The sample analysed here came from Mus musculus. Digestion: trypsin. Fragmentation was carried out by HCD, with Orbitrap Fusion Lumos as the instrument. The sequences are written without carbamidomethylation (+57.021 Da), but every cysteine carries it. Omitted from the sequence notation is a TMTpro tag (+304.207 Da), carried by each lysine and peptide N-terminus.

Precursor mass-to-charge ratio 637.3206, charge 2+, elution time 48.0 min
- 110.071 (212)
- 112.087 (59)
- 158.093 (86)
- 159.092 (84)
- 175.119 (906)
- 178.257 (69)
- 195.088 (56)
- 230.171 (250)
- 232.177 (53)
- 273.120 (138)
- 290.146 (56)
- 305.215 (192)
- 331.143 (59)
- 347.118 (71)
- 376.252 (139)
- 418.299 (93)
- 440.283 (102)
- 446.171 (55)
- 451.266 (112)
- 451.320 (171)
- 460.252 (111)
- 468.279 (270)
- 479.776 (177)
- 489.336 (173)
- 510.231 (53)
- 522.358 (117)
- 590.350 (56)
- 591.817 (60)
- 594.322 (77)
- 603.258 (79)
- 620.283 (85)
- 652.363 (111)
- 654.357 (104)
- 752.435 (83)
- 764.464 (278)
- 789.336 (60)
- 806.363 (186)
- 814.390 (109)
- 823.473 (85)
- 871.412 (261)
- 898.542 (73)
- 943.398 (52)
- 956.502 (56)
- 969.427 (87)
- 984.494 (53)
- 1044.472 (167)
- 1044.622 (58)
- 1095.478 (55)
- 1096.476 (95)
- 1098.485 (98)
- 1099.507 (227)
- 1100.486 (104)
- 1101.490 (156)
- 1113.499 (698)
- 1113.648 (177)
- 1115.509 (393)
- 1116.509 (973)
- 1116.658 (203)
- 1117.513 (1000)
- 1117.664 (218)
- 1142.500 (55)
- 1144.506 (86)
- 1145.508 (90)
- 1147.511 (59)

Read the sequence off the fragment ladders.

Converting the precursor at m/z 637.3206 (2+) to neutral mass gives 1272.627 Da.

y ladder, starting at 19.018 for water plus a proton, read from the C-terminus:
y1 175.119: +156.101 = R
y2 290.146: +115.027 = D
y4 460.252: +170.106 = a gap that fits A + V, or G + L/I (order open)
y5 620.283: +160.031 = C(+57.02)
y6 806.363: +186.080 = W
Last y ion to whole peptide (MH+): 467.27 = Y with the terminal +304.21

Stepping through the b ions from the N-terminus, beginning from a proton (1.007):
b1 468.279: +467.272 = Y with the terminal +304.21
b2 654.357: +186.078 = W
b3 814.390: +160.033 = C(+57.02)
b4 871.412: +57.022 = G
b5 984.494: +113.082 = L/I
From the final b ion to the full peptide (MH+, water subtracted): 271.13 = a gap that fits D + R (order open)

The matching sequence is YWCGIDR, which has a calculated mass of 1272.625 Da. Telling L from I takes more than these masses.

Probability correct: 0.99
Peak assignments:
m/z 175.119: y1+
m/z 290.146: y2+
m/z 460.252: y4+
m/z 620.283: y5+
m/z 806.363: y6+
m/z 468.279: b1+
m/z 654.357: b2+
m/z 814.390: b3+
m/z 871.412: b4+
m/z 984.494: b5+
m/z 158.093: y1-NH3+
m/z 273.120: y2-NH3+
m/z 603.258: y5-NH3+
m/z 789.336: y6-NH3+
m/z 440.283: a1+
m/z 956.502: a5+
m/z 331.143: int(CGI)
m/z 446.171: int(CGID)
m/z 112.087: immonium R-NH3
m/z 159.092: immonium W
m/z 305.215: intact tag